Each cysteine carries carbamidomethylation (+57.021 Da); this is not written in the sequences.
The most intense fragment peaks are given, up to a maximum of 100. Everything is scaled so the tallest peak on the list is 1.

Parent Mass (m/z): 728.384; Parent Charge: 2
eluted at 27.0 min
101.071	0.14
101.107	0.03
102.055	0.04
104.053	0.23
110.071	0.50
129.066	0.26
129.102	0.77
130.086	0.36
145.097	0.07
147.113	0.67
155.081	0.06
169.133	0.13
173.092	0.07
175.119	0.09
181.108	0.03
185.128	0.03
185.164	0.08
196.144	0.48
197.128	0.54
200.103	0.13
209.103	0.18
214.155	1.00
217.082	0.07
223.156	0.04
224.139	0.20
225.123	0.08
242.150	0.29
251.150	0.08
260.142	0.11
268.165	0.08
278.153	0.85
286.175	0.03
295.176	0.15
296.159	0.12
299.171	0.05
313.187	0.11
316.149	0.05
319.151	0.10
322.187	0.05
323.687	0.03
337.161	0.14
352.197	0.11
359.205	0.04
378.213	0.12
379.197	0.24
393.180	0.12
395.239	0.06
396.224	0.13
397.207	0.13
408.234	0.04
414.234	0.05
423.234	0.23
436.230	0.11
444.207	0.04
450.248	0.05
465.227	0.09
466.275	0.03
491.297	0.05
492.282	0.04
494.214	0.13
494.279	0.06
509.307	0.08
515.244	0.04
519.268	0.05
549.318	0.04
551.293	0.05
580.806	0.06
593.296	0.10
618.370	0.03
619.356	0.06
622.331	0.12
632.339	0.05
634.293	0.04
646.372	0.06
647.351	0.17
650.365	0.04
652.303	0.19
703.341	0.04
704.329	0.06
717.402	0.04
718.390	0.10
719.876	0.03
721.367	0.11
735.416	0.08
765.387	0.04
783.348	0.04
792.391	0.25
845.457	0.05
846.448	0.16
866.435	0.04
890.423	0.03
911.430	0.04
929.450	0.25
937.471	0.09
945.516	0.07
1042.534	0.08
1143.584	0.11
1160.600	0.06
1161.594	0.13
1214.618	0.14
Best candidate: QIATLHAQVTDMK
How sure: near certain, 99%
Modifications: none | Formula: C62H106N18O20S | Backbone bonds with an ion: 10 of 12 | Protein: Myosin-9 (Myh9, Q8VDD5) | Location: 1358-1370 | Taxon: Mus musculus | Precursor neutral mass: 1454.753 Da | Stretches of unproven order: Q1-I2, V9-T10
Peak labels: 147.113: y1, 278.153: y2, 393.180: y3, 593.296: y5, 792.391: y7, 929.450: y8, 465.227: y8++, 1042.534: y9, 1143.584: y10, 1214.618: y11, 242.150: b2, 313.187: b3, 414.234: b4, 735.416: b7, 129.102: y1-H2O, 130.086: y1-NH3, 260.142: y2-H2O, 703.341: y6-H2O, 704.329: y6-NH3, 224.139: b2-H2O, 225.123: b2-NH3, 295.176: b3-H2O, 296.159: b3-NH3, 396.224: b4-H2O, 397.207: b4-NH3, 509.307: b5-H2O, 646.372: b6-H2O, 647.351: b6-NH3, 323.687: b6-H2O++, 717.402: b7-H2O, 718.390: b7-NH3, 359.205: b7-H2O++, 845.457: b8-H2O, 846.448: b8-NH3, 423.234: b8-H2O++, 945.516: b9-NH3, 1160.600: b11-H2O, 1161.594: b11-NH3, 580.806: b11-H2O++, 101.071: a1, 214.155: a2, 719.876: precursor-NH3++, 145.097: int. AT-CO, 155.081: int. AT-H2O, 173.092: int. AT, 181.108: int. HA-CO, 185.128: int. IA, 200.103: int. AQ, 209.103: int. HA, 217.082: int. TD, 223.156: int. LH-CO, 251.150: int. LH, 268.165: int. IAT-H2O, 286.175: int. IAT, 299.171: int. AQV, 316.149: int. VTD, 322.187: int. LHA, 337.161: int. HAQ, 352.197: int. TLH, 436.230: int. HAQV, 444.207: int. QVTD, 450.248: int. LHAQ, 101.107: immonium K, 104.053: immonium M, 110.071: immonium H

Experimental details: The sample material stems from Mus musculus. Digestion protease: trypsin. How were the spectra acquired? On Q Exactive HF, using HCD.